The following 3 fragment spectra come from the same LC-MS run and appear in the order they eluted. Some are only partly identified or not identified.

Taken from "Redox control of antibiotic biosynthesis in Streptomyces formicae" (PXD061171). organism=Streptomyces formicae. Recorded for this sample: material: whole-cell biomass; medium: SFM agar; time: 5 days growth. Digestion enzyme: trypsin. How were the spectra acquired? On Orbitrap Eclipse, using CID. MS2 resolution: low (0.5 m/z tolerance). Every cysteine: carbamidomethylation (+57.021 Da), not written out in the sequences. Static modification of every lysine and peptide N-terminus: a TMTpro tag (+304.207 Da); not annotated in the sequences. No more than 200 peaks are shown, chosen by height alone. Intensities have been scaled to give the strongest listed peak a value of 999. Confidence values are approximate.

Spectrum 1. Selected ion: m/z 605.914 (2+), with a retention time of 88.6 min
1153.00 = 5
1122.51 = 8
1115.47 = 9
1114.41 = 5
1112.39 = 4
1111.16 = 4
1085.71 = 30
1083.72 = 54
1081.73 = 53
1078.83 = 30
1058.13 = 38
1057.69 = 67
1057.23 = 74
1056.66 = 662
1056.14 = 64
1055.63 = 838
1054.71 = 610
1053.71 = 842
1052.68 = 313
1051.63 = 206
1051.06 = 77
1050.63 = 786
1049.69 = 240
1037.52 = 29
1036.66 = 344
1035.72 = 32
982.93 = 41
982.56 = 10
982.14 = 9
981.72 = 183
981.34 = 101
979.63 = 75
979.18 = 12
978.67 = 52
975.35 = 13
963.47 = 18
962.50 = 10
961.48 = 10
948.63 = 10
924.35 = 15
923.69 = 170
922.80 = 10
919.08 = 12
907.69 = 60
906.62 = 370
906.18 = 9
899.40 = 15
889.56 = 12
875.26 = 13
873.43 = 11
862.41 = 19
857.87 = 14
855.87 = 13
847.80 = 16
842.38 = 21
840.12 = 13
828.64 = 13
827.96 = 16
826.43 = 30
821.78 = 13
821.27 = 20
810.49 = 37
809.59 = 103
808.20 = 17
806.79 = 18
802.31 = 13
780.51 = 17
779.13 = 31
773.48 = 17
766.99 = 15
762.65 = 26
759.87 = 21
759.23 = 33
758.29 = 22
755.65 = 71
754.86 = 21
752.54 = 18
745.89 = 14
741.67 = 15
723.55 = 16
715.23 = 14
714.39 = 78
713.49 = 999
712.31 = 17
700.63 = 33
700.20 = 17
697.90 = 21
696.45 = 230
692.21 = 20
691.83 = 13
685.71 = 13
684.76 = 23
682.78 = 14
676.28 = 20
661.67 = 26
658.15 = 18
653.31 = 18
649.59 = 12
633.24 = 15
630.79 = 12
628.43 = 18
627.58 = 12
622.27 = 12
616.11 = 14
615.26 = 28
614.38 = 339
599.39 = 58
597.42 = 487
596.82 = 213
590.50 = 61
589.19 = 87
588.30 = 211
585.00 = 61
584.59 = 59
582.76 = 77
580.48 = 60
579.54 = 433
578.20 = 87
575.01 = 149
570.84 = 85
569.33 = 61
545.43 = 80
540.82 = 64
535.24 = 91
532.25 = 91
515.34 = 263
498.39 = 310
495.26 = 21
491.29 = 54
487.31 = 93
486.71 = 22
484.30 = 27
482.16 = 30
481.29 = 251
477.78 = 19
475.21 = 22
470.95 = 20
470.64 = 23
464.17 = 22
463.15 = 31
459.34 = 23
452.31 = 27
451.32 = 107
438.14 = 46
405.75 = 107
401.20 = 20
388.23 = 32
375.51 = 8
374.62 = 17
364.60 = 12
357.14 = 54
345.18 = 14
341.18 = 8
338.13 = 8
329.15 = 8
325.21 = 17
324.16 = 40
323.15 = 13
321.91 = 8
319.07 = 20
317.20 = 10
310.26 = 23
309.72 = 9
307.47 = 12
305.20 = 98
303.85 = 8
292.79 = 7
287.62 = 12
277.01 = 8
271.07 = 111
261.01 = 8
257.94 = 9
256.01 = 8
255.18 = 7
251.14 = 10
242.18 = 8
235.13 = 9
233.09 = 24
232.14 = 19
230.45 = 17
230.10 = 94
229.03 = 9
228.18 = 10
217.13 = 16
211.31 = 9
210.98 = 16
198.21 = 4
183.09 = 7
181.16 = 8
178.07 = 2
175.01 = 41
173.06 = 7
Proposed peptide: unknown

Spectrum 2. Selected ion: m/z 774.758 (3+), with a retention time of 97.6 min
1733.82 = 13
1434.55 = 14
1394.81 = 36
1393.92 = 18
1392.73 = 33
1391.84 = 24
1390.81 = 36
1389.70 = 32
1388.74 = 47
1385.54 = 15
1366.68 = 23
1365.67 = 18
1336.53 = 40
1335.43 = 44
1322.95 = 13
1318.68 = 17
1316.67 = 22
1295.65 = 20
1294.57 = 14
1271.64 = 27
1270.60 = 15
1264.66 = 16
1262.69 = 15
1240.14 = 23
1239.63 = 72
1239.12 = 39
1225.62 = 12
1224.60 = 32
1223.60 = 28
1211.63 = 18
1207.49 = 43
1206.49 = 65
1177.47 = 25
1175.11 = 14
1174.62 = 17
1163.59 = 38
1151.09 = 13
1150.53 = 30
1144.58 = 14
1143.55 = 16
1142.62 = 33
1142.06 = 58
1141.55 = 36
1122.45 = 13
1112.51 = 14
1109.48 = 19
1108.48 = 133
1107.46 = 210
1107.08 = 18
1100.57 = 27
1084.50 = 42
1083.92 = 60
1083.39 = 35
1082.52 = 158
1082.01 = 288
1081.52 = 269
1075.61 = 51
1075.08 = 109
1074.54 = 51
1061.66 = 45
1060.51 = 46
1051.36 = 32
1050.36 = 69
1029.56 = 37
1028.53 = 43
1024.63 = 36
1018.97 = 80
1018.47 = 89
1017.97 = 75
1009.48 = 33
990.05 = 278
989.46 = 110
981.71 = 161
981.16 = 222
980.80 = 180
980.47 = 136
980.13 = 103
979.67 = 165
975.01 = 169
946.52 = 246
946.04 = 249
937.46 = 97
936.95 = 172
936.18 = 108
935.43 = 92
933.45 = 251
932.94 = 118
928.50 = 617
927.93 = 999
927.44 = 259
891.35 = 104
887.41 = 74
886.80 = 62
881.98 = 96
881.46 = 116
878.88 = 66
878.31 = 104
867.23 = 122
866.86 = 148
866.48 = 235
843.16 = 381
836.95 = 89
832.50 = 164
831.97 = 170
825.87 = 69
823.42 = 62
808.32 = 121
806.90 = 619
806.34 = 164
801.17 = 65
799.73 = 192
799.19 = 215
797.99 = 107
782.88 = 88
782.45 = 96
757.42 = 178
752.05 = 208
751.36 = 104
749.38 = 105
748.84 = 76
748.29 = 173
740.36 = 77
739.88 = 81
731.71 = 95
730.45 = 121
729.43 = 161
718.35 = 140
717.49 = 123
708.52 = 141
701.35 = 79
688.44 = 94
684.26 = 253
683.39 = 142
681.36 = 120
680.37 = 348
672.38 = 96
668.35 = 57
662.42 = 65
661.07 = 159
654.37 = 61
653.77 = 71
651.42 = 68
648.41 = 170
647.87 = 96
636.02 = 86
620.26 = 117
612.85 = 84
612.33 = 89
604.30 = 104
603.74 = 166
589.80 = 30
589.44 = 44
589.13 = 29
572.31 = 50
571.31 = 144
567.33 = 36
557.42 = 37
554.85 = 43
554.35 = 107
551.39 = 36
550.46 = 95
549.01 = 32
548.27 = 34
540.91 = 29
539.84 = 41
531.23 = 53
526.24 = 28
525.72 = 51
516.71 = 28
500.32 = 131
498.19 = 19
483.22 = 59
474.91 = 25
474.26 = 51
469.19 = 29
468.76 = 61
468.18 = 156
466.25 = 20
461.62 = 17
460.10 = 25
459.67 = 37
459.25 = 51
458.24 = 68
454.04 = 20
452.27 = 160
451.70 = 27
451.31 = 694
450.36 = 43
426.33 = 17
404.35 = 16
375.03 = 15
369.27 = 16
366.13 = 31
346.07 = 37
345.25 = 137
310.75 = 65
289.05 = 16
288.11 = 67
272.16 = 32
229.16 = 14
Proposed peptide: GVGAVSDGLYAAEVGDVLGLR [very likely, 90%]
Fragment annotation:
933.45: b17^2
981.16: y20^2
757.42: b6-H2O
748.29: b13^2
729.43: y7
571.31: b4-H2O
683.39: b12^2
345.25: y3
500.32: b3-H2O
989.46: b18^2
672.38: y6
647.87: b11^2
550.46: y11^2
688.44: b5 or y13^2
612.33: b10^2
458.24: y4
288.11: y2
654.37: y6-H2O
572.31: b4-H2O M+1
1060.51: b9
589.44: b4
1028.53: y10
557.42: y5
1223.60: b10
1262.69: y12

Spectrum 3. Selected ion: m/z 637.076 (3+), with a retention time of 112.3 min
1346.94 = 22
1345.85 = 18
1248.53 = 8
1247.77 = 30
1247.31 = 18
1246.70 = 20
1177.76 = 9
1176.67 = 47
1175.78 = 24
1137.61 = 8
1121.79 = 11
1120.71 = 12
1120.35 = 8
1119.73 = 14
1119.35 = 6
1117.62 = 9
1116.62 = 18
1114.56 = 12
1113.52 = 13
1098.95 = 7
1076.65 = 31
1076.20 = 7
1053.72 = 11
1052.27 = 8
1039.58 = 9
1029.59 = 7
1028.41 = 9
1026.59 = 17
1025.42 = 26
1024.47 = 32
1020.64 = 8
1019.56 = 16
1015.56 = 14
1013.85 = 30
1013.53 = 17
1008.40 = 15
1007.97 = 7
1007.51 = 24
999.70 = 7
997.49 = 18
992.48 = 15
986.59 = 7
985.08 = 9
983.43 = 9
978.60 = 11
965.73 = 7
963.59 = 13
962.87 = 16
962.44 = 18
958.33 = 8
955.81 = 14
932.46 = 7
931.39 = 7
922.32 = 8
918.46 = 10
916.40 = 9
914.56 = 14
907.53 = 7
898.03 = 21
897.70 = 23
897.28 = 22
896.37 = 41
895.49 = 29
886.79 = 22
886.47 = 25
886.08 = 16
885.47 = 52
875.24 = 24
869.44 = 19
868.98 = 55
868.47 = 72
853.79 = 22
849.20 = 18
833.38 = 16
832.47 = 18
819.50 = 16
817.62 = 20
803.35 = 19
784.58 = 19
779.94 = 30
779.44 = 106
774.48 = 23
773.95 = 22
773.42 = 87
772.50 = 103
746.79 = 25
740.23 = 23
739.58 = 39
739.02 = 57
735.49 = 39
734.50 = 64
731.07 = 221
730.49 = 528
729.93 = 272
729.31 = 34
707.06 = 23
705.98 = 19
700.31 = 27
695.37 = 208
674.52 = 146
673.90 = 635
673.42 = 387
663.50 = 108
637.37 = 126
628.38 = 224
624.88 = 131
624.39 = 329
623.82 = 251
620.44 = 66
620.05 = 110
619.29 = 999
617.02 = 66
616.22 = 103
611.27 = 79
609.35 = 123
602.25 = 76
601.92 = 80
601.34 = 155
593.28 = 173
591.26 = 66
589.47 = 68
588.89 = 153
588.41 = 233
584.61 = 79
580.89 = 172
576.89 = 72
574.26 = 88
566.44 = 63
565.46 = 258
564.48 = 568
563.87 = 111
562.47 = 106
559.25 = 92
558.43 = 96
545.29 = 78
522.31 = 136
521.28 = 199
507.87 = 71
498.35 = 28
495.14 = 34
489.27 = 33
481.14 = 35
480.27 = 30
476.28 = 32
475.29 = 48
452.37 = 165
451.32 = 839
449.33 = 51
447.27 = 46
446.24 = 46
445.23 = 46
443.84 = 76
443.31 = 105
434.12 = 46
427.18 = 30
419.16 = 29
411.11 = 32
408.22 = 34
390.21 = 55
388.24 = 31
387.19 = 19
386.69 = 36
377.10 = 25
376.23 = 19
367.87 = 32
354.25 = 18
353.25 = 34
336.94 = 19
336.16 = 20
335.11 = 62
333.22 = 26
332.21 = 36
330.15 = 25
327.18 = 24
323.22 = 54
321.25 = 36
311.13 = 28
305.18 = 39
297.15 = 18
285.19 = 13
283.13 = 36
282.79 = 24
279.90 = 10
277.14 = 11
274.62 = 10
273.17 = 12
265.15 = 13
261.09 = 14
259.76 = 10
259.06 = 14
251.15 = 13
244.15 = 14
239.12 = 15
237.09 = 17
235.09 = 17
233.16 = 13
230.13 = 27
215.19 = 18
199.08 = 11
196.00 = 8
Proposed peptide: unknown